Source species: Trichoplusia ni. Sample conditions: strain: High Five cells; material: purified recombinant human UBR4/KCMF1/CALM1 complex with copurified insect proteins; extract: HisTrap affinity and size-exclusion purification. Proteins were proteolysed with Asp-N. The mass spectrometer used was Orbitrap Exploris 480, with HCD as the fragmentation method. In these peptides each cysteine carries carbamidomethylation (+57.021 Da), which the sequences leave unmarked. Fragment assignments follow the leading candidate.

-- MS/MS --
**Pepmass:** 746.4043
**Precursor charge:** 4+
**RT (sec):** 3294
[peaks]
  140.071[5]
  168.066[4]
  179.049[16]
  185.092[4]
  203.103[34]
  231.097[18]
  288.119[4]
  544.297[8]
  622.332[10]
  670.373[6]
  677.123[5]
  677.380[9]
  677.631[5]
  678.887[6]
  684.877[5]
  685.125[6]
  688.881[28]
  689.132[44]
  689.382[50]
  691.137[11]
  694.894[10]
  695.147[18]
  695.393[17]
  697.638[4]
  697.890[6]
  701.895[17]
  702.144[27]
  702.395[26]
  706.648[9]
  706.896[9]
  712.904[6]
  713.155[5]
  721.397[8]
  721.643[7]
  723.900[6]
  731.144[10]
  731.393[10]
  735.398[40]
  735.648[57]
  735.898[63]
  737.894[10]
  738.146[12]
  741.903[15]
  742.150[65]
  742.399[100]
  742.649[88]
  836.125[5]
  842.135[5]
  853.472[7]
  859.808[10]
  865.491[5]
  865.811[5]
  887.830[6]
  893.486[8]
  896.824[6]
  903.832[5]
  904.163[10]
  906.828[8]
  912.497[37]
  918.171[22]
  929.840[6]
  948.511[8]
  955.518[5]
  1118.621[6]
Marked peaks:
- y1 +C, 179.049
- y9, 1118.621
- y15++, 948.511
- y21+++, 865.491
- y23+++ +GT, 918.171
- y23++++, 688.881
- b2 +TE, 231.097
- b3 +G, 288.119
- b10++, 544.297
- b16+++, 622.332
- b19+++ +LLA, 721.397
- a2, 203.103
- prec-H2O++++, 741.903
- prec-NH3++++, 742.150
- y23++++ M+1, 689.132
- y23++++ M+2, 689.382
- prec-NH3++++ M+1, 742.399
- prec-NH3++++ M+2, 742.649
Proposed peptides:
  TEGTATIRTRKFMTNRLLARKQMVC (0.90)
Chemical formula: C125H220N42O36S3; Theoretical neutral mass: 2981.5838 Da; Mass error: +1.5 ppm; Intensity explained: 49%; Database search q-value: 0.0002; Source protein: 40S ribosomal protein S24 (LOC113494829, A0A7E5VLP1); Protein positions: 2-26; Species: Trichoplusia ni